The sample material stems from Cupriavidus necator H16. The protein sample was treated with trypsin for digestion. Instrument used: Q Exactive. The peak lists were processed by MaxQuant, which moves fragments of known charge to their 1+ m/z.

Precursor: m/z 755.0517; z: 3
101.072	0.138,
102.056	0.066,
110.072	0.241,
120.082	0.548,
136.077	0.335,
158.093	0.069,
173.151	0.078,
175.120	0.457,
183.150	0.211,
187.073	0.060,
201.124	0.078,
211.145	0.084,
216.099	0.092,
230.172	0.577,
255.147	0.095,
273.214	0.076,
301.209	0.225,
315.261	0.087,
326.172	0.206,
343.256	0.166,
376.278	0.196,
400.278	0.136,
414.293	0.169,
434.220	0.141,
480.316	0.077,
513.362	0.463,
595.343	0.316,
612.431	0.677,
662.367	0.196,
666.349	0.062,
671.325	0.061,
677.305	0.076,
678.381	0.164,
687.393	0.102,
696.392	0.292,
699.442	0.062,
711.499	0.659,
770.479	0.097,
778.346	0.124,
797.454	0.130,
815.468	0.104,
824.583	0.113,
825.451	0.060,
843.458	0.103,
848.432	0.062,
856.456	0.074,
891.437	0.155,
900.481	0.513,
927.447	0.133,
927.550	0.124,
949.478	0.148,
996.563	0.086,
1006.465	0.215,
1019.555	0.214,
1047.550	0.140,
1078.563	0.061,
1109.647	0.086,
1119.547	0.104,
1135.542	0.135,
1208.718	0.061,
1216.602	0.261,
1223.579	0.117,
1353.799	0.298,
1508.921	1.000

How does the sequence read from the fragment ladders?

Converting the precursor at m/z 755.0517 (3+) to neutral mass gives 2262.133 Da.

y ladder as read from the C-terminus, with water plus a proton (19.018) as the base:
y1 175.120: +156.102 = R
y3 434.220: +259.100 = maybe C(+57.02) + V, or M + Q; order not shown
y5 677.305: +243.085 = maybe D + Q, or E + N, or G + W; order not shown
y7 891.437: +214.132 = maybe L/I + T; order not shown
y8 1006.465: +115.028 = D
y9 1119.547: +113.082 = L/I
y10 1216.602: +97.055 = P
From the final y ion to the full peptide (MH+): 1046.54 = an unresolved gap

b-ion ladder, read starting at the N-terminus, from a single proton (1.007):
b1 343.256: +342.249 = L/I with the terminal +229.16
b2 480.316: +137.060 = H
b3 595.343: +115.027 = D
b4 696.392: +101.049 = T
b5 843.458: +147.066 = F
b6 900.481: +57.023 = G
b7 1047.550: +147.069 = F

Putting the steps together: [TMT6plex]-LHDTFGFPLD{214.132}{243.085}{259.100}R. This is not a full sequence. L = Leu or Ile.

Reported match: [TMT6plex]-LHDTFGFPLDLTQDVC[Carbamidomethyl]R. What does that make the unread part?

214.132 Da is LT, whose residues add up to 214.132.
243.085 Da is QD, whose residues add up to 243.086.
259.100 Da is VC[Carbamidomethyl], whose residues add up to 259.099.
The whole peptide comes to 2262.131 Da, against 2262.133 measured.

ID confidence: secure
Peaks accounted for: 175.12 is y1 +R, 434.22 is y3 +VC[Carbamidomethyl], 677.31 is y5 +QD, 891.44 is y7 +LT, 1006.47 is y8 +D, 1119.55 is y9 +L, 1216.60 is y10 +P, 343.26 is b1 +[TMT6plex]-L, 480.32 is b2 +H, 595.34 is b3 +D, 696.39 is b4 +T, 843.46 is b5 +F, 900.48 is b6 +G, 1047.55 is b7 +F, 158.09 is y1-NH3, 678.38 is b4-H2O, 825.45 is b5-H2O, 315.26 is a1, 815.47 is a5, 1019.56 is a7, 326.17 is int. PLD, 101.07 is imm(Q), 110.07 is imm(H), 120.08 is imm(F), 230.17 is intact tag